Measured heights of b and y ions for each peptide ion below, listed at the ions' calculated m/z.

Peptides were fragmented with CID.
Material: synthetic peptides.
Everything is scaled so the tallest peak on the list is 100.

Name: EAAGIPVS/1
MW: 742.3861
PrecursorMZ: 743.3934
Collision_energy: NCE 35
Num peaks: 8
302.171 63 y3
329.146 5 b4
415.255 1 y4
442.230 100 b5
472.277 3 y5
539.282 2 b6
543.314 4 y6
638.351 31 b7

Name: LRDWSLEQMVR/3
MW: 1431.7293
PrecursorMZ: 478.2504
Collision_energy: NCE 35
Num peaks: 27
175.119 15 y1
267.147 18 y4^2
270.192 2 b2
274.187 28 y2
286.153 1 b4^2
329.669 9 b5^2
331.668 22 y5^2
385.219 2 b3
386.211 45 b6^2
388.210 26 y6^2
405.228 46 y3
431.726 3 y7^2
450.732 74 b7^2
514.762 31 b8^2
524.766 1 y8^2
533.286 100 y4
571.299 15 b4
580.282 30 b9^2
582.279 2 y9^2
629.816 21 b10^2
658.331 29 b5
660.330 11 y10^2
662.329 63 y5
771.415 34 b6
775.413 6 y6
900.457 8 b7
1028.516 1 b8

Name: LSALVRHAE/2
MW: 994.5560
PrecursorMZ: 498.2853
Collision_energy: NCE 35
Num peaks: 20
201.123 5 b2
219.098 11 y2
272.160 11 b3
306.167 2 y5^2
356.156 11 y3
362.709 14 y6^2
385.245 8 b4
389.240 21 b7^2
398.227 71 y7^2
424.759 100 b8^2
441.743 69 y8^2
484.313 6 b5
512.258 32 y4
611.326 61 y5
640.414 21 b6
724.410 29 y6
777.473 25 b7
795.447 27 y7
848.510 1 b8
882.479 12 y8

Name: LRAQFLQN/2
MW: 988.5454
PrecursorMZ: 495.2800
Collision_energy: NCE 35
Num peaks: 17
235.148 2 b4^2
261.119 26 y2
270.192 11 b2
308.682 1 b5^2
341.230 3 b3
365.224 17 b6^2
374.203 24 y3
429.253 100 b7^2
438.738 14 y7^2
469.288 34 b4
521.272 17 y4
616.357 35 b5
649.330 1 y5
720.367 13 y6
729.441 73 b6
857.499 90 b7
876.469 2 y7

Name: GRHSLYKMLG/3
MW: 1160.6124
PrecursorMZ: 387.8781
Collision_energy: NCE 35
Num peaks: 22
176.098 9 b3^2
189.123 13 y2
214.130 8 b2
219.614 21 b4^2
276.156 34 b5^2
306.165 10 y5^2
320.164 4 y3
351.189 43 b3
362.707 68 y6^2
406.223 7 y7^2
421.735 11 b7^2
438.221 29 b4
448.259 17 y4
474.752 2 y8^2
487.255 26 b8^2
543.797 32 b9^2
551.305 11 b5
552.803 3 y9^2
611.322 100 y5
714.368 6 b6
724.406 7 y6
811.438 2 y7

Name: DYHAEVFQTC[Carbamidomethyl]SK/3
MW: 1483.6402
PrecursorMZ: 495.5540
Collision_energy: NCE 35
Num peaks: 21
234.145 15 y2
248.115 4 y4^2
308.622 4 b5^2
312.145 20 y5^2
358.156 22 b6^2
385.679 40 y6^2
394.175 15 y3
416.156 4 b3
431.690 96 b7^2
435.213 7 y7^2
487.194 22 b4
546.243 15 b9^2
603.782 4 y10^2
616.236 27 b5
623.282 82 y5
626.259 5 b10^2
669.775 7 b11^2
715.305 100 b6
770.350 11 y6
862.373 18 b7
990.432 2 b8

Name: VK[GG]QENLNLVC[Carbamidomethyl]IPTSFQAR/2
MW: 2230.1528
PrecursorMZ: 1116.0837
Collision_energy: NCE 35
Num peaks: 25
470.272 1 b3
521.283 2 y4
599.315 1 b4
608.315 3 y5
709.363 2 y6
713.358 1 b5
806.416 100 y7
826.442 5 b6
919.500 15 y8
940.485 3 b7
1053.569 8 b8
1066.549 2 y17^2
1079.530 41 y9
1152.637 16 b9
1178.599 18 y10
1291.683 7 y11
1312.668 6 b10
1405.726 11 y12
1425.752 39 b11
1518.810 4 y13
1623.852 1 b13
1632.853 3 y14
1761.895 3 y15
1857.953 1 b15
1889.954 3 y16